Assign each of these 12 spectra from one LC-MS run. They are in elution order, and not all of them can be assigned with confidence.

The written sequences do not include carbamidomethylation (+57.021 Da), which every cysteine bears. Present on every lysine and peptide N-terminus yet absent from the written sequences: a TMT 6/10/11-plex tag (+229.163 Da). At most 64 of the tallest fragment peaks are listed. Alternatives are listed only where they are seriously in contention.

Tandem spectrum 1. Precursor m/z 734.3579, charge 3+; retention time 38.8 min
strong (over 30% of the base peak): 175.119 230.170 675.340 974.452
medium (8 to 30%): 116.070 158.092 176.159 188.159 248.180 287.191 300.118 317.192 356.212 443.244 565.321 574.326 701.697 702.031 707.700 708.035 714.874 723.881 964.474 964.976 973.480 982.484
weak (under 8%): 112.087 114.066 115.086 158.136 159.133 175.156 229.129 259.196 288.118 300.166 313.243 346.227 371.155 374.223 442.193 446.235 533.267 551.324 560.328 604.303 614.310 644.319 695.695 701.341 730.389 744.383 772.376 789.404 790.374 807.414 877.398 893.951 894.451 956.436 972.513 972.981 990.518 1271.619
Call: GSS[+79.9663]GGSGAKPSDAASEAAR
Posterior probability: 50%
Lower-ranked matches: GSSGGS[+79.9663]GAKPSDAASEAAR 40%; GS[+79.9663]SGGSGAKPSDAASEAAR 5%
Peak labels for the leading candidate: 175.119 y1 +R, 317.192 y3 +AA, 446.235 y4 +E, 533.267 y5 +S, 604.303 y6 +A, 675.340 y7 +A, 790.374 y8 +D, 877.398 y9 +S, 974.452 y10 +P, 730.389 y13^2 +GAK, 287.191 b1 +G, 374.223 b2 +S, 614.310 b9^2, 158.092 y1-NH3, 229.129 y2-NH3, 300.166 y3-NH3, 956.436 y10-H2O, 356.212 b2-H2O, 443.244 b3-H3PO4, 644.319 b6-H3PO4, 701.341 b7-H3PO4, 772.376 b8-H3PO4, 565.321 b9-H3PO4^2, 714.874 b12-H3PO4^2, 893.951 b16-H3PO4^2, 259.196 a1, 346.227 a2, 701.697 prec-H3PO4^3, 288.118 internal-ASE, 300.118 internal-PSD, 371.155 internal-PSDA, 442.193 internal-PSDAA, 112.087 imm(R-NH3), 230.170 tag ion, 702.031 prec-H3PO4^3 M+1, 894.451 b16-H3PO4^2 M+1

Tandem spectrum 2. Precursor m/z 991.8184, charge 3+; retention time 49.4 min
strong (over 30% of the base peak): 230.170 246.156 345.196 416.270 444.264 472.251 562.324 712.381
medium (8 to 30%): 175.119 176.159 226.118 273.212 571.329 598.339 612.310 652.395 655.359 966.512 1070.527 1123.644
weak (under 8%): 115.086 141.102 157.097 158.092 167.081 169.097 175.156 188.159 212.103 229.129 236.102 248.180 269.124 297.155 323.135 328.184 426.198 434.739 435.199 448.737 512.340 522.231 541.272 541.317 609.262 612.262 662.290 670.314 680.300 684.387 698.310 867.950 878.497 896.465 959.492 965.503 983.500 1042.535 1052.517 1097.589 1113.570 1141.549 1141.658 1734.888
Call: DVPGGGPSSSAPAGAEADGPKAS[+79.9663]PEAR
Posterior probability: 99%
Peak labels: 175.119 y1 +R, 246.156 y2 +A, 472.251 y4 +PE, 345.196 b1 +D, 444.264 b2 +V, 541.317 b3 +P, 598.339 b4 +G, 655.359 b5 +G, 712.381 b6 +G, 896.465 b8 +PS, 983.500 b9 +S, 1070.527 b10 +S, 158.092 y1-NH3, 229.129 y2-NH3, 541.272 y5-H3PO4, 612.310 y6-H3PO4, 1123.644 y9-H3PO4, 562.324 y9-H3PO4^2, 1734.888 y16-H3PO4, 867.950 y16-H3PO4^2, 1052.517 b10-H2O, 416.270 a2, 684.387 a6, 1042.535 a10, 141.102 internal-AP-CO, 169.097 internal-AP, 212.103 internal-PGG, 226.118 internal-PAG, 269.124 internal-PGGG, 297.155 internal-APAG, 426.198 internal-PAGAE, 512.340 internal-GPK, 230.170 tag ion

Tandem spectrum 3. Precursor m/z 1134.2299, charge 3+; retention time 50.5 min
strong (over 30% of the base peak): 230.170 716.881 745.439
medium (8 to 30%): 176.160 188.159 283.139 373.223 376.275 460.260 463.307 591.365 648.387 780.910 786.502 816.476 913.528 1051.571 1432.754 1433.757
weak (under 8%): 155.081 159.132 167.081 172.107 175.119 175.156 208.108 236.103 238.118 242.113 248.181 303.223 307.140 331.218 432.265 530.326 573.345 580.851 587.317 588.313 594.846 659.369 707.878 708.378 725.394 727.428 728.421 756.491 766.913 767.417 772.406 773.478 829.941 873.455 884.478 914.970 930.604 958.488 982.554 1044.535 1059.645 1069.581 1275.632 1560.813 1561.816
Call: TEIKEEEDQPSTSATQSS[+79.9663]PAPGQSK with an M+1 precursor
Posterior probability: 85%
Lower-ranked matches: TEIKEEEDQPSTSATQS[+79.9663]SPAPGQSK with an M+1 precursor 10%
Peak labels for the leading candidate: 376.275 y1 +K, 463.307 y2 +S, 591.365 y3 +Q, 648.387 y4 +G, 745.439 y5 +P, 373.223 y5^2, 816.476 y6 +A, 913.528 y7 +P, 331.218 b1 +T, 460.260 b2 +E, 573.345 b3 +I, 930.604 b4 +K, 1059.645 b5 +E, 530.326 b5^2, 594.846 b6^2 +E, 659.369 b7^2 +E, 1432.754 b8 +D, 716.881 b8^2, 1560.813 b9 +Q, 780.910 b9^2, 727.428 y5-H2O, 982.554 y8-H3PO4, 1069.581 y9-H3PO4, 707.878 b8-H2O^2, 914.970 b12-NH3^2, 958.488 b13-NH3^2, 303.223 a1, 432.265 a2, 155.081 internal-PG, 283.139 internal-PGQ, 230.170 tag ion, 708.378 b8-H2O^2 M+1, 1433.757 b8 M+1, 1561.816 b9 M+1

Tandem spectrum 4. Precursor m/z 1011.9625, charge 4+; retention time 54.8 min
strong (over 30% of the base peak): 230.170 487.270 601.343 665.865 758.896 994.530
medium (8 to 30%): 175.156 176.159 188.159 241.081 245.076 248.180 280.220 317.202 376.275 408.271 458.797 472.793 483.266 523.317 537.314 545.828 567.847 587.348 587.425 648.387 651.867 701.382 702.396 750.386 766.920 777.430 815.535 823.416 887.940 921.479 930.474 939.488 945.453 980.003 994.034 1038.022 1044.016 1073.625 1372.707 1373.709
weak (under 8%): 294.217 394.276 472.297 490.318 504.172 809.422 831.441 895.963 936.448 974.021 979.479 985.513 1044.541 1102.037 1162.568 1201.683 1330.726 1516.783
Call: KVEEEQEADEEDVS[+79.9663]EEEAES[+79.9663]KEGTNK with an M+1 precursor
Posterior probability: 99%
Peak labels: 376.275 y1 +K, 490.318 y2 +N, 648.387 y4 +GT, 777.430 y5 +E, 567.847 y6^2 +K, 587.425 b1 +K, 294.217 b1^2, 815.535 b3 +VE, 408.271 b3^2, 472.793 b4^2 +E, 1073.625 b5 +E, 537.314 b5^2, 1201.683 b6 +Q, 601.343 b6^2, 1330.726 b7 +E, 665.865 b7^2, 701.382 b8^2 +A, 1516.783 b9 +D, 758.896 b9^2, 823.416 b10^2 +E, 887.940 b11^2 +E, 945.453 b12^2 +D, 702.396 y9-H3PO4^2, 766.920 y10-H3PO4^2, 831.441 y11-H3PO4^2, 895.963 y12-H3PO4^2, 750.386 b9-NH3^2, 936.448 b12-H2O^2, 245.076 internal-DE, 230.170 tag ion

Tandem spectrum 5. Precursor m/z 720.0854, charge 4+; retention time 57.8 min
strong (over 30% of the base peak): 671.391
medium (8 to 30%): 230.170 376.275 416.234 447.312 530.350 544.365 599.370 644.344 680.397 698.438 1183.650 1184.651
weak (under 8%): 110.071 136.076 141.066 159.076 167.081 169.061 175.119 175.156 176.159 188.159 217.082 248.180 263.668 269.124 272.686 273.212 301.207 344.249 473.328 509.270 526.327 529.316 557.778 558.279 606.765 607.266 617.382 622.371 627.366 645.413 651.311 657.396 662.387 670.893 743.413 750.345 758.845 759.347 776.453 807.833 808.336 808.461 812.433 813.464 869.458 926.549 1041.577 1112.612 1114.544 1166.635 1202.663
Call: RAS[+79.9663]WASEN[+0.9840]GETDAEGTQMTPAK with an M+1 precursor
Posterior probability: 90%
Peak labels: 376.275 y1 +K, 447.312 y2 +A, 544.365 y3 +P, 272.686 y3^2, 645.413 y4 +T, 776.453 y5 +M, 606.765 b8^2, 807.833 b12^2, 526.327 b3-H3PO4, 263.668 b3-H3PO4^2, 1114.544 b8-H3PO4, 557.778 b8-H3PO4^2, 758.845 b12-H3PO4^2, 230.170 tag ion, 558.279 b8-H3PO4^2 M+1, 607.266 b8^2 M+1, 759.347 b12-H3PO4^2 M+1, 808.336 b12^2 M+1

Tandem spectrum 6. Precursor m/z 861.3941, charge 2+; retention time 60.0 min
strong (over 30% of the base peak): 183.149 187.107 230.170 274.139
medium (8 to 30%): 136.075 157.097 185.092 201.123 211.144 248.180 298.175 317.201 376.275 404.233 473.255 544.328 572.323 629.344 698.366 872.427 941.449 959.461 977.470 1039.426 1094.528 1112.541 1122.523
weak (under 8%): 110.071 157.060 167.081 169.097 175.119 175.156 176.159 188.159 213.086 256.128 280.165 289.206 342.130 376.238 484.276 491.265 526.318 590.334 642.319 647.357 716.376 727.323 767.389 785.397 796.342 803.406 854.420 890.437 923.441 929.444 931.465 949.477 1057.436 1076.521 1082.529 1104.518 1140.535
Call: SSS[+79.9663]VGSSSSYPISPA
Posterior probability: 95%
Peak labels: 187.107 y2 +PA, 274.139 y3 +S, 484.276 y5 +PI, 317.201 b1 +S, 404.233 b2 +S, 727.323 b5 +S[+79.9663]VG, 169.097 y2-H2O, 256.128 y3-H2O, 473.255 b3-H3PO4, 572.323 b4-H3PO4, 629.344 b5-H3PO4, 716.376 b6-H3PO4, 796.342 b6-H2O, 803.406 b7-H3PO4, 890.437 b8-H3PO4, 977.470 b9-H3PO4, 1057.436 b9-H2O, 1140.535 b10-H3PO4, 289.206 a1, 376.238 a2, 157.097 internal-VG, 167.081 internal-SP-H2O, 183.149 internal-PI-CO, 185.092 internal-SP, 201.123 internal-IS, 211.144 internal-PI, 280.165 internal-PIS-H2O, 298.175 internal-PIS, 136.075 imm(Y), 230.170 tag ion

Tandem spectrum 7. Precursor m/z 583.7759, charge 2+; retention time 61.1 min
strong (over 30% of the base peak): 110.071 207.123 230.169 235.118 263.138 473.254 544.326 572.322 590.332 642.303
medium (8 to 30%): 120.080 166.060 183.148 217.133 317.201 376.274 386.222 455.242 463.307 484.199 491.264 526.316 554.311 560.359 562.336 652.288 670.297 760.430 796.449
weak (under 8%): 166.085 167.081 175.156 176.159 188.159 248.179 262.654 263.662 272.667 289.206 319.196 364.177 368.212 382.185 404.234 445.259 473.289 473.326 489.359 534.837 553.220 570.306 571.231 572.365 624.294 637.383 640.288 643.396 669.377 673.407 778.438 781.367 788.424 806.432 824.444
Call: SS[+79.9663]SVPHPF
Posterior probability: 85%
Lower-ranked matches: SSS[+79.9663]VPHPF 10%
Peak labels for the leading candidate: 166.085 y1 +F, 263.138 y2 +P, 317.201 b1 +S, 484.199 b2 +S[+79.9663], 571.231 b3 +S, 670.297 b4 +V, 382.185 y3-H2O, 386.222 b2-H3PO4, 473.254 b3-H3PO4, 553.220 b3-H2O, 572.322 b4-H3PO4, 652.288 b4-H2O, 669.377 b5-H3PO4, 806.432 b6-H3PO4, 289.206 a1, 642.303 a4, 207.123 internal-PH-CO, 235.118 internal-PH, 110.071 imm(H), 120.080 imm(F), 230.169 tag ion

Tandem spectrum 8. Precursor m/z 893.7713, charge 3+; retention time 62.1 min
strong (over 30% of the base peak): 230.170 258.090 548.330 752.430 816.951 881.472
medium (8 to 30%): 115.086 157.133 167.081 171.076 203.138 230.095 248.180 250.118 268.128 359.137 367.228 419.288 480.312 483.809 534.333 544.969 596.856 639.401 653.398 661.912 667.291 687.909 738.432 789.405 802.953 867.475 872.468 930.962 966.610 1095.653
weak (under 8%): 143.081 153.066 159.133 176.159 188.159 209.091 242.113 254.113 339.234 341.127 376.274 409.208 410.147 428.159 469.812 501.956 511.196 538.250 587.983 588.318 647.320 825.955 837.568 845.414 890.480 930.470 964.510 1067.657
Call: HIKEEPLS[+79.9663]EEEPCTSTAIA
Posterior probability: 99%
Peak labels: 203.138 y2 +IA, 367.228 b1 +H, 480.312 b2 +I, 837.568 b3 +K, 419.288 b3^2, 966.610 b4 +E, 483.809 b4^2, 1095.653 b5 +E, 548.330 b5^2, 596.856 b6^2 +P, 653.398 b7^2 +L, 687.909 b8-H3PO4^2, 752.430 b9-H3PO4^2, 816.951 b10-H3PO4^2, 881.472 b11-H3PO4^2, 339.234 a1, 1067.657 a5, 230.095 internal-PC-CO, 258.090 internal-PC, 341.127 internal-PCT-H2O, 359.137 internal-PCT, 230.170 tag ion

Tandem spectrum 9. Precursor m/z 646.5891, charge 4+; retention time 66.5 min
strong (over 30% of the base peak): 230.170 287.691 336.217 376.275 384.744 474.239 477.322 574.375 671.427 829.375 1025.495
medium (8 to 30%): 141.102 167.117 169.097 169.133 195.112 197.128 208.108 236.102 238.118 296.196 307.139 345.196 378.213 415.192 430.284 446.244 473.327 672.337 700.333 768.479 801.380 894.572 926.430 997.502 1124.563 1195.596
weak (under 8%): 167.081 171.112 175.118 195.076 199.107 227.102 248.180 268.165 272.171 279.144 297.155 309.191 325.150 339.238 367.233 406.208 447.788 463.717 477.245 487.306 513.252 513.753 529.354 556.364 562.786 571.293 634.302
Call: DEPEEPVVAVSS[+79.9663]PAVPPPTK
Posterior probability: 75%
Lower-ranked matches: DEPEEPVVAVS[+79.9663]SPAVPPPTK 25%
Peak labels for the leading candidate: 376.275 y1 +K, 477.322 y2 +T, 574.375 y3 +P, 287.691 y3^2, 671.427 y4 +P, 336.217 y4^2, 768.479 y5 +P, 384.744 y5^2, 345.196 b1 +D, 474.239 b2 +E, 571.293 b3 +P, 700.333 b4 +E, 829.375 b5 +E, 926.430 b6 +P, 1025.495 b7 +V, 1124.563 b8 +V, 1195.596 b9 +A, 556.364 y3-H2O, 446.244 a2, 672.337 a4, 801.380 a5, 997.502 a7, 141.102 internal-PA-CO, 167.117 internal-PP-CO, 169.097 internal-PA, 169.133 internal-PV-CO, 171.112 internal-VA, 195.112 internal-PP, 197.128 internal-PV, 199.107 internal-PT, 227.102 internal-EP, 268.165 internal-PAV, 296.196 internal-PVV, 367.233 internal-PVVA, 230.170 tag ion

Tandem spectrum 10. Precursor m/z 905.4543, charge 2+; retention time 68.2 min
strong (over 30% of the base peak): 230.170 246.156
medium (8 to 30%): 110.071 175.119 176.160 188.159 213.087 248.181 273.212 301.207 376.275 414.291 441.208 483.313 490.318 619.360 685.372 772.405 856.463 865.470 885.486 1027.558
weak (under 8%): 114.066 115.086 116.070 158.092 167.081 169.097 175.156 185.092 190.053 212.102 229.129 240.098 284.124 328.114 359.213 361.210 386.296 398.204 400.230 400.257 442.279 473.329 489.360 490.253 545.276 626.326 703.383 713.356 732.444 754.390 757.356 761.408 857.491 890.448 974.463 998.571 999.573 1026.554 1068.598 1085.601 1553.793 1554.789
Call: ALS[+79.9663]SDSILSPAPDAR with an M+1 precursor
Posterior probability: 70%
Lower-ranked matches: ALSS[+79.9663]DSILSPAPDAR with an M+1 precursor 15%; ALSSDS[+79.9663]ILSPAPDAR with an M+1 precursor 10%
Peak labels for the leading candidate: 175.119 y1 +R, 246.156 y2 +A, 626.326 y6, 713.356 y7 +S, 1026.554 y10 +SIL, 301.207 b1 +A, 414.291 b2 +L, 158.092 y1-NH3, 229.129 y2-NH3, 441.208 y4-NH3, 483.313 b3-H3PO4, 685.372 b5-H3PO4, 772.405 b6-H3PO4, 885.486 b7-H3PO4, 998.571 b8-H3PO4, 1085.601 b9-H3PO4, 273.212 a1, 386.296 a2, 284.124 internal-APD, 230.170 tag ion, 999.573 b8-H3PO4 M+1, 1027.558 y10 M+1

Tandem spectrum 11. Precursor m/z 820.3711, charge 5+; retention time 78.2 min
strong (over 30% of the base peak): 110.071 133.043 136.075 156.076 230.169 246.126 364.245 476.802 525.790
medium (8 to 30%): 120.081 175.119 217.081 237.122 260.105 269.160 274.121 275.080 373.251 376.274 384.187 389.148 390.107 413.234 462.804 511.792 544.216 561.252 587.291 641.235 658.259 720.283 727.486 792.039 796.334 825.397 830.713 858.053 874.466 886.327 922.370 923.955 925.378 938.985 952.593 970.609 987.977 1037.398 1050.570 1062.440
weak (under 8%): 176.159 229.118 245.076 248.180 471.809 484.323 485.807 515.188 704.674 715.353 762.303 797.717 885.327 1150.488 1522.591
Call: AKS[+79.9663]PQPPVEEEDEHFDDTVVCLDTYNCDLH
Posterior probability: 90%
Peak labels: 156.076 y1 +H, 269.160 y2 +L, 384.187 y3 +D, 544.216 y4 +C, 658.259 y5 +N, 922.370 y7 +TY, 1037.398 y8 +D, 1150.488 y9 +L, 1062.440 y17^2, 413.234 b3^2 +AKS[+79.9663], 1050.570 b5 +PQ, 525.790 b5^2, 987.977 b13^2, 704.674 b14^3 +H, 792.039 b16^3 +FD, 641.235 y5-NH3, 727.486 b3-H3PO4, 364.245 b3-H3PO4^2, 952.593 b5-H3PO4, 476.802 b5-H3PO4^2, 874.466 b12-H3PO4^2, 938.985 b13-H3PO4^2, 217.081 internal-DT, 229.118 internal-VE, 245.076 internal-ED, 246.126 internal-CL-CO, 260.105 internal-VC, 274.121 internal-CL, 275.080 internal-NC, 389.148 internal-CLD, 390.107 internal-NCD, 515.188 internal-HFDD, 110.071 imm(H), 120.081 imm(F), 133.043 imm(C(cam)), 136.075 imm(Y), 230.169 tag ion

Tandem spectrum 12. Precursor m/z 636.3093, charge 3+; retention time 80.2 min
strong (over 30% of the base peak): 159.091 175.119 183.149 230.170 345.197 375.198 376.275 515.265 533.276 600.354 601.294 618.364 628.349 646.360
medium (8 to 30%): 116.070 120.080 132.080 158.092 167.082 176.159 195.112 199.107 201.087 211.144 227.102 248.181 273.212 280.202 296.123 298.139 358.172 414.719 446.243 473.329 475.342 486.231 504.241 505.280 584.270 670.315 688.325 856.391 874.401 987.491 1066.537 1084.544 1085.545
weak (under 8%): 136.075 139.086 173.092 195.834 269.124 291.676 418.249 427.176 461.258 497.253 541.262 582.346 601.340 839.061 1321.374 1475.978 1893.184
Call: N[+0.9840]T[+79.9663]SLPPLWSPEAER
Posterior probability: 90%
Peak labels: 175.119 y1 +R, 375.198 y3 +AE, 504.241 y4 +E, 601.294 y5 +P, 688.325 y6 +S, 874.401 y7 +W, 987.491 y8 +L, 1084.544 y9 +P, 345.197 b1 +N[+0.9840], 158.092 y1-NH3, 358.172 y3-NH3, 486.231 y4-H2O, 584.270 y5-NH3, 670.315 y6-H2O, 856.391 y7-H2O, 1066.537 y9-H2O, 515.265 b3-H3PO4, 628.349 b4-H3PO4, 173.092 internal-EA-CO, 183.149 internal-LP-CO, 195.112 internal-PP, 199.107 internal-PE-CO, 201.087 internal-EA, 211.144 internal-LP, 227.102 internal-PE, 298.139 internal-PEA, 159.091 imm(W), 230.170 tag ion

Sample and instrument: Species sampled: Homo sapiens. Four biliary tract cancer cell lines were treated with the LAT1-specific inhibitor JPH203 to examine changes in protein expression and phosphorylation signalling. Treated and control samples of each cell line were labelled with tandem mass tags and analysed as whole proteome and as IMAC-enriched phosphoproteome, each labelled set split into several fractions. Recorded for this sample: strain: KKU-213; material: biliary tract cancer cells; extract: IMAC phosphopeptide enrichment. The enzyme used for digestion was trypsin. Acquisition instrument: Q Exactive.